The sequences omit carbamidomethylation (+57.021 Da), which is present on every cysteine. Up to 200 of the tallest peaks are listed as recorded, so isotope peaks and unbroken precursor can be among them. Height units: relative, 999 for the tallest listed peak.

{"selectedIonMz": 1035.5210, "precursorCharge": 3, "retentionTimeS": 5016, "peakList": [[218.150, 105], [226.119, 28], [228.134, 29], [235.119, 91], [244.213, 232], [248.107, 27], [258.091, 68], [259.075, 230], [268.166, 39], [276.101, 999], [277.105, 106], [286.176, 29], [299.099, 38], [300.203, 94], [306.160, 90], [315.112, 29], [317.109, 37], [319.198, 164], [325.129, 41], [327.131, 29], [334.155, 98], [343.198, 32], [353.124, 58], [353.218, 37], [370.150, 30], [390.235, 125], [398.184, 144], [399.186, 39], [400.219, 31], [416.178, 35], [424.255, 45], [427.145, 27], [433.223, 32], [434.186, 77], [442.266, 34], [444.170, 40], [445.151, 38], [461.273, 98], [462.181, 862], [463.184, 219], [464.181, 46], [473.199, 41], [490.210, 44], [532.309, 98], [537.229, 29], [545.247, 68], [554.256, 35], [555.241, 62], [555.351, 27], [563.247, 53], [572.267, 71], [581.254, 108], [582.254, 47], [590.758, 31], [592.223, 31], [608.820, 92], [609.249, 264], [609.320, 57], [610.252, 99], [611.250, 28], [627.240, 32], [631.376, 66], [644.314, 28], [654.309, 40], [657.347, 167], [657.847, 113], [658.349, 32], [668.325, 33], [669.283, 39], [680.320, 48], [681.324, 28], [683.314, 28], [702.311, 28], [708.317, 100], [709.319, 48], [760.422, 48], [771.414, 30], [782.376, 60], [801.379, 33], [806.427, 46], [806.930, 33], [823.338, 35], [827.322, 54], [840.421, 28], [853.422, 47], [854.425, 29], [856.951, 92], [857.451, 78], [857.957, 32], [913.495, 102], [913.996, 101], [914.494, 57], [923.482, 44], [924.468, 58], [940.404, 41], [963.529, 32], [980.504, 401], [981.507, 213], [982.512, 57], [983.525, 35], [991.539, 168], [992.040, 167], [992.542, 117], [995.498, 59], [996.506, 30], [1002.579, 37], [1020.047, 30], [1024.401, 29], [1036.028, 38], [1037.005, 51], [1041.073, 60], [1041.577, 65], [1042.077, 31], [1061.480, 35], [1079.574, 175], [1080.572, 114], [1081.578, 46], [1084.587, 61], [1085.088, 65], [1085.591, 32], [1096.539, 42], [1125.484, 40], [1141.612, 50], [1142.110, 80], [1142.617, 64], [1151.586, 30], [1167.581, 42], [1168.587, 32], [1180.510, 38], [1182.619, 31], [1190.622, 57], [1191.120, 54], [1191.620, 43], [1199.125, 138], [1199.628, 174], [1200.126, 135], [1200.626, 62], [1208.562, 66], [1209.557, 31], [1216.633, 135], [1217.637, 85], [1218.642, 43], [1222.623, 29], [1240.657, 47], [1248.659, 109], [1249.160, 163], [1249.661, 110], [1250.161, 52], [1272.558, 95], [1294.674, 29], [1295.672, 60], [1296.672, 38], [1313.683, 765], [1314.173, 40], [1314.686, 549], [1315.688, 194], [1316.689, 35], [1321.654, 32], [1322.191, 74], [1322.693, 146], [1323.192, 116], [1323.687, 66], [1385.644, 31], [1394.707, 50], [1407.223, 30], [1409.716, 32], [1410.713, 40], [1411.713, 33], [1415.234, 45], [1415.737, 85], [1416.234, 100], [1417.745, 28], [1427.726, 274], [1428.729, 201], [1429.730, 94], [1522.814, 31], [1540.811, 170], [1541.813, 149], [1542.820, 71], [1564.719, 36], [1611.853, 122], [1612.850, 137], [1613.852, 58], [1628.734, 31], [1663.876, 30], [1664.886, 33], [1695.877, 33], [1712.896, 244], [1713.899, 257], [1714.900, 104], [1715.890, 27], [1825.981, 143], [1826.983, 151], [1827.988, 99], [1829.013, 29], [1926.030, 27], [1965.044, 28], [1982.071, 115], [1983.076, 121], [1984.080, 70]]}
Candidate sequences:
1. M(ox)QWFVDNSVGVITALNPHVGYEVAAATAK [confident, 99%]
Modifications: oxidation on M1; Chemical formula: C140H214N36O42S; Theoretical neutral mass: 3103.5437 Da; Mass error: -0.8 ppm; Matched intensity: 82%; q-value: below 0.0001; Measured neutral mass: 3103.541 Da; Order not shown by the fragments: M1-Q2, A28-K29
Explained peaks: 218.150 = y2+, 228.134 = int(LN), 235.119 = int(PH), 248.107 = a2+, 258.091 = b2-H2O+, 259.075 = b2-NH3+, 268.166 = int(ITA-H2O), 276.101 = b2+, 277.105 = b2+ iso1, 286.176 = int(ITA), 299.099 = int(DNS-H2O), 306.160 = int(WF-CO), 317.109 = int(DNS), 319.198 = y3+, 334.155 = int(WF), 343.198 = int(SVGV), 390.235 = y4+, 398.184 = b3-CH4SO+, 399.186 = b3-CH4SO+ iso1, 400.219 = int(TALN), 416.178 = int(VDNS), 433.223 = int(WFV), 434.186 = a3+, 444.170 = b3-H2O+, 445.151 = b3-NH3+, 461.273 = y5+, 462.181 = b3+, 463.184 = b3+ iso1, 532.309 = y6+, 545.247 = b4-CH4SO+, 581.254 = a4+, 582.254 = a4+ iso1, 592.223 = b4-NH3+, 608.820 = y12++, 609.249 = b4+, 609.320 = y12++ iso1, 610.252 = b4+ iso1, 611.250 = b4+ iso2, 631.376 = y7+, 657.347 = y13++, 657.847 = y13++ iso1, 658.349 = y13++ iso2, 680.320 = a5+, 681.324 = a5+ iso1, 683.314 = int(PHVGYE), 708.317 = b5+, 709.319 = b5+ iso1, 760.422 = y8+, 806.427 = y16++, 806.930 = y16++ iso1, 823.338 = b6+, 856.951 = y17++, 857.451 = y17++ iso1, 857.957 = y17++ iso2, 913.495 = y18++, 913.996 = y18++ iso1, 914.494 = y18++ iso2, 923.482 = y9+, 980.504 = y10+, 981.507 = y10+ iso1, 982.512 = y10+ iso2, 991.539 = y20++, 992.040 = y20++ iso1, 992.542 = y20++ iso2, 1041.073 = y21++, 1041.577 = y21++ iso1, 1042.077 = y21++ iso2, 1079.574 = y11+, 1080.572 = y11+ iso1, 1081.578 = y11+ iso2, 1084.587 = y22++, 1085.088 = y22++ iso1, 1085.591 = y22++ iso2, 1141.612 = y23++, 1142.110 = y23++ iso1, 1142.617 = y23++ iso2, 1180.510 = b10+, 1199.125 = y24++, 1199.628 = y24++ iso1, 1200.126 = y24++ iso2, 1200.626 = y24++ iso3, 1216.633 = y12+, 1217.637 = y12+ iso1, 1218.642 = y12+ iso2, 1248.659 = y25++, 1249.160 = y25++ iso1, 1249.661 = y25++ iso2, 1250.161 = y25++ iso3, 1295.672 = y13-H2O+, 1296.672 = y13-H2O+ iso1, 1313.683 = y13+, 1314.686 = y13+ iso1, 1315.688 = y13+ iso2, 1316.689 = y13+ iso3, 1322.191 = y26++, 1322.693 = y26++ iso1, 1323.192 = y26++ iso2, 1323.687 = y26++ iso3, 1409.716 = y14-H2O+, 1410.713 = y14-NH3+, 1411.713 = y14-NH3+ iso1, 1415.234 = y27++, 1415.737 = y27++ iso1, 1416.234 = y27++ iso2, 1427.726 = y14+, 1428.729 = y14+ iso1, 1429.730 = y14+ iso2, 1522.814 = y15-H2O+, 1540.811 = y15+, 1541.813 = y15+ iso1, 1542.820 = y15+ iso2, 1611.853 = y16+, 1612.850 = y16+ iso1, 1613.852 = y16+ iso2, 1695.877 = y17-NH3+, 1712.896 = y17+, 1713.899 = y17+ iso1, 1714.900 = y17+ iso2, 1715.890 = y17+ iso3, 1825.981 = y18+, 1826.983 = y18+ iso1, 1827.988 = y18+ iso2, 1965.044 = y20-NH3+, 1982.071 = y20+, 1983.076 = y20+ iso1, 1984.080 = y20+ iso2
Likely co-fragmented peptide: EGTGVNEIFNALAEAM(ox)M(ox)DK, 2+, precursor 1036.47. Ions: 827.322 = y7+, 1125.484 = y10+, 1272.558 = y11+, 1385.644 = y12+, 1628.734 = y14+

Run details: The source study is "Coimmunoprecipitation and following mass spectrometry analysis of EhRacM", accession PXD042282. Species: Entamoeba histolytica HM-1:IMSS. Digested with trypsin. Spectra were acquired on Orbitrap Fusion Lumos.